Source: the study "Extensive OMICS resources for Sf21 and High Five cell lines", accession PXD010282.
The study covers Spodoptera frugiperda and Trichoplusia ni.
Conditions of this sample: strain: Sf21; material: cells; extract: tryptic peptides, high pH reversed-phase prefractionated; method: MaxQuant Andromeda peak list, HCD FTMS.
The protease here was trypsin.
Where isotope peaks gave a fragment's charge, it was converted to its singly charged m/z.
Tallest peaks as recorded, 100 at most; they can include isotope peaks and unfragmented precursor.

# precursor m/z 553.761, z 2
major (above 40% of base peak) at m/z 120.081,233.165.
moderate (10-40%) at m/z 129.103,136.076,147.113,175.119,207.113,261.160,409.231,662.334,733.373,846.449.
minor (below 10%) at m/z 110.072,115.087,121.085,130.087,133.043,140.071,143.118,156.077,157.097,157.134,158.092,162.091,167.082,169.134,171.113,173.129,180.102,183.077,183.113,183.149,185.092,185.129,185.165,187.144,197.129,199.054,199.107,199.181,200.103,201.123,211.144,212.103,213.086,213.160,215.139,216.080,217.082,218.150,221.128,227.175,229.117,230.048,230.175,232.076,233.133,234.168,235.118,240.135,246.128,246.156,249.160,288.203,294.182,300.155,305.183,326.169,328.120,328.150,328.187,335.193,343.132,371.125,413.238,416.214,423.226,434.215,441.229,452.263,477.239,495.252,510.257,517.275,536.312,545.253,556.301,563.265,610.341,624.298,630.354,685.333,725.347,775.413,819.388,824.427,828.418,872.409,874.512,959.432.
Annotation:
120.081 immonium F
207.113 a2
129.103 y1-18
147.113 y1
121.085 immonium F iso1
130.087 y1-17
294.182 y2
423.226 y3
725.347 y6
872.409 y7
624.298 y5
510.257 y4
545.253 precursor-17^2
First choice: FSFTNSEFK - high, 99%
PTMs: none | Formula: C52H71N11O16 | Monoisotopic mass: 1105.5080 Da | Cleavages seen: 7 of 8 | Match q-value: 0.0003 | Measured neutral mass: 1105.507 Da | Order taken from the database: F1-S2